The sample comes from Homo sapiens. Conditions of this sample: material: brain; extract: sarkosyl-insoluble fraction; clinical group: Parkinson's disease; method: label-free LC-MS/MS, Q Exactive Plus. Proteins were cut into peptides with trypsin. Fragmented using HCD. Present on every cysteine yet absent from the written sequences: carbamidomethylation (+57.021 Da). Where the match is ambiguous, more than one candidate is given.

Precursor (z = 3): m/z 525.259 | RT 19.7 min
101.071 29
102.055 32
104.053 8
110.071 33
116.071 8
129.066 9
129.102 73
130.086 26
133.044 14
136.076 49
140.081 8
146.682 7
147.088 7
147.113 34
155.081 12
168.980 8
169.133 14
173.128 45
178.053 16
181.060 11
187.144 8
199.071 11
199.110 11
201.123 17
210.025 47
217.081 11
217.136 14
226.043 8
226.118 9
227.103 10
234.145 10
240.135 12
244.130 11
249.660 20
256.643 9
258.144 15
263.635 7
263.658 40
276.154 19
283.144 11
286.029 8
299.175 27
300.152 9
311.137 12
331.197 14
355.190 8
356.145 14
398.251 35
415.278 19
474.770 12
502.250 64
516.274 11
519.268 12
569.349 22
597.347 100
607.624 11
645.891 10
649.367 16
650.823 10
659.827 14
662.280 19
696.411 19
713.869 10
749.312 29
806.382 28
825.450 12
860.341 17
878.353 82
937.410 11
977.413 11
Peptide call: RIQQAVESCPEEK (prob. 0.99)
Monoisotopic mass: 1572.7566 Da
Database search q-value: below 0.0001
Source protein: Rho guanine nucleotide exchange factor 28 (ARHGEF28, Q8N1W1)
Taxon: Homo sapiens
Neutral mass: 1572.755 Da
What each peak is: immonium Q (101.071) | immonium E (102.055) | y1-H2O+ (129.102) | y1-NH3+ (130.086) | immonium C(cam) (133.044) | y1+ (147.113) | y2-H2O+ (258.144) | b4++ (263.658) | y2+ (276.154) | b5++ (299.175) | int. AVE (300.152) | int. PEE (356.145) | b3+ (398.251) | y4+ (502.250) | a5+ (569.349) | b5+ (597.347) | y5+ (662.280) | b6+ (696.411) | y6+ (749.312) | b7+ (825.450) | y7-H2O+ (860.341) | y7+ (878.353) | y8+ (977.413)